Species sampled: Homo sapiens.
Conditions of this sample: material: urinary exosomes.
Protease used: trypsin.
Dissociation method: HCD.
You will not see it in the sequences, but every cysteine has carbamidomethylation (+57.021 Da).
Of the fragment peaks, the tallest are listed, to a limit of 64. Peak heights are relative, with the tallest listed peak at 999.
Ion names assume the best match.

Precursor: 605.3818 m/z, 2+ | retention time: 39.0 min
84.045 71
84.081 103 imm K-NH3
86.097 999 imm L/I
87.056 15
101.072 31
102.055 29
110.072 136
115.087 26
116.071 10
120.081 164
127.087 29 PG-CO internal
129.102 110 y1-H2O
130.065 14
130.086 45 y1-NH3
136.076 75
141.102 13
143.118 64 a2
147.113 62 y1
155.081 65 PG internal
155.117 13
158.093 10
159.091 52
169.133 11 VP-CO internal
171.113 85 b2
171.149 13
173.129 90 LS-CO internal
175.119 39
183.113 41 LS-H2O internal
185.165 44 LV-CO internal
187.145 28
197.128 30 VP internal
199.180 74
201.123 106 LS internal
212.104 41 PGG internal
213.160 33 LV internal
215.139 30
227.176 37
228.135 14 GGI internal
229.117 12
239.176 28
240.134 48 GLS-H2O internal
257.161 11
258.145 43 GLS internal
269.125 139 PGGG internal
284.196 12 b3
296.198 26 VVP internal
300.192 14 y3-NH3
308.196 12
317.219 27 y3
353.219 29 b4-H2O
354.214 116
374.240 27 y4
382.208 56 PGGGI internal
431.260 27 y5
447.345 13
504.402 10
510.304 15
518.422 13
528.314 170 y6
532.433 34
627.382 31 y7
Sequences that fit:
- LGLSLVVPGGGIK (prob. 0.90)
Modifications: none | Formula: C56H100N14O15 | Monoisotopic mass: 1208.7493 Da | Precursor mass error: -0.2 ppm | Intensity explained: 70% | Cleavages seen: 8 of 12